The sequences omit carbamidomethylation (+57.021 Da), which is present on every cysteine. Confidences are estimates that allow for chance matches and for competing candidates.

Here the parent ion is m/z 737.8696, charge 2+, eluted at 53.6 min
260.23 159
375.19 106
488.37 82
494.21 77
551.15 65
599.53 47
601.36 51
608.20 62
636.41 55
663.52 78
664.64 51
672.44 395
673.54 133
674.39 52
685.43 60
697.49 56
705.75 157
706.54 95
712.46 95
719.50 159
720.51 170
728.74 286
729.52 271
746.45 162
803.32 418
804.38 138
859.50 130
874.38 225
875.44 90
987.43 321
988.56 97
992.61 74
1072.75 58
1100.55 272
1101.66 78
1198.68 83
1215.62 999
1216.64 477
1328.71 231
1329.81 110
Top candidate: RQECNDALLDLK (99%)
Mods: only the fixed ones
Formula: C60H103N19O22S
Intensity explained: 71%
Bond coverage: 6 of 11
Identified fragments:
260.23 → y2
375.19 → y3
488.37 → y4
494.21 → b8++
601.36 → y5
672.44 → y6
673.54 → y6 13C
728.74 → prec-H2O++
803.32 → b6
804.38 → b6 13C
874.38 → b7
875.44 → b7 13C
987.43 → b8
988.56 → b8 13C
1100.55 → b9
1101.66 → b9 13C
1215.62 → b10
1216.64 → b10 13C
1328.71 → b11
1329.81 → b11 13C

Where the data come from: Origin (species): Bacillus subtilis subsp. subtilis str. 168. Recorded for this sample: strain: 168 trp+; material: cells; extract: trypsin digest; method: LTQ Orbitrap Elite, CID. Proteins were cut into peptides with trypsin. Precursor fragmentation: CID. Low-resolution MS/MS; allow 0.5 m/z on fragment masses.